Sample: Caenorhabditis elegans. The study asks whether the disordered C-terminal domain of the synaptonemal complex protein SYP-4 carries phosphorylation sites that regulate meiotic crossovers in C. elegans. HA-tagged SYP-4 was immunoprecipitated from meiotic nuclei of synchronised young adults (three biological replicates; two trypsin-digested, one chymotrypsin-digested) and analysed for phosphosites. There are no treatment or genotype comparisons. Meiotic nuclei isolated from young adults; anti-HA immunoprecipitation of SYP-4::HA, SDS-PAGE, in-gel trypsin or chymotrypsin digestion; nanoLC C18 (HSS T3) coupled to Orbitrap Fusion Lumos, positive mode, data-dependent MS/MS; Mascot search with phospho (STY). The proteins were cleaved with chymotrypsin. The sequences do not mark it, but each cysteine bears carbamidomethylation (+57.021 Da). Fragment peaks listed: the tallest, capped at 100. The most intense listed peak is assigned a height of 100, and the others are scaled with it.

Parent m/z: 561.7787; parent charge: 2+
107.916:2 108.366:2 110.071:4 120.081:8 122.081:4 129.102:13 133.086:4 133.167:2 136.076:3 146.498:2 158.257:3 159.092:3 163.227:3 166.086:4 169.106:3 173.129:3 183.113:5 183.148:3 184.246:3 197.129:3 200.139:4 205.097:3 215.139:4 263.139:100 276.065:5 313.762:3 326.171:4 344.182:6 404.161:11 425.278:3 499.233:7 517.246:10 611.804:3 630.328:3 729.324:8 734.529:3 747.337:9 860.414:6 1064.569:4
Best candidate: CDKLTELPF
Confidence: very strong
Could also be: n/a
Formula: C50H79N11O16S
Theoretical neutral mass: 1121.5427 Da
Precursor mass error: +0.1 ppm
Explained intensity: 68%
Cleavages seen: 6 of 8
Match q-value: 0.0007
Protein match: RNA-binding protein RO60 (rop-1, Q27274)
Location: 520-528
Taxon: Caenorhabditis elegans
Neutral mass: 1121.543 Da
What each peak is:
ion	m/z
immonium F	120.081
y1	166.086
int(LT-H2O)	197.129
int(LT)	215.139
y2	263.139
b2	276.065
int(LTE-H2O)	326.171
int(LTE)	344.182
b3	404.161
b4-H2O	499.233
b4	517.246
b6-H2O	729.324
b6	747.337
b7	860.414